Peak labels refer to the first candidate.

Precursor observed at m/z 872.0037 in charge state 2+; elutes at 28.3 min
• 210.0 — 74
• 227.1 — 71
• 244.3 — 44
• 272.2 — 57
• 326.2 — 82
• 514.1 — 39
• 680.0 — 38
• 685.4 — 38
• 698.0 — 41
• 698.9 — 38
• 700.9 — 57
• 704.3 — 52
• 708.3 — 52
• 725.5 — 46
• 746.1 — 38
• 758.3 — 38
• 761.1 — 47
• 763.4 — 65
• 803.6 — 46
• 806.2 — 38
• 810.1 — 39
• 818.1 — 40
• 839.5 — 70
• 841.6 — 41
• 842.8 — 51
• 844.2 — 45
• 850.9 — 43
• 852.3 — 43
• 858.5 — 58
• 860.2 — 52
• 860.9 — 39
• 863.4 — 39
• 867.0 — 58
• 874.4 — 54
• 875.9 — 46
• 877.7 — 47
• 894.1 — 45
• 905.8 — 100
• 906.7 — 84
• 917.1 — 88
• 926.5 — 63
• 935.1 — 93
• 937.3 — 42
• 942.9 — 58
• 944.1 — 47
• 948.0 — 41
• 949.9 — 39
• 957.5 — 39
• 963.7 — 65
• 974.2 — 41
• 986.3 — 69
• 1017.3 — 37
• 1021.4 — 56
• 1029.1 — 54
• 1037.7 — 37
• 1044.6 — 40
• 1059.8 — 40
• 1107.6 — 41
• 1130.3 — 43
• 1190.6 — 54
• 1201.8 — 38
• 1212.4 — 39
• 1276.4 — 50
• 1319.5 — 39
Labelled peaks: 704.3 y6; 227.1 b2 +LI; 326.2 b3 +V; 725.5 b7; 863.4 parent-H2O++
Top hit: LIVVEGNIGSGKTTLAK(carb) (low, 40%)
Observed mass: 1741.993 Da

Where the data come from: The sample comes from Caenorhabditis elegans. The digestion used trypsin. The instrument in this experiment was Orbitrap Fusion Lumos; ions were fragmented by HCD. Fragment tolerance: 0.5 m/z.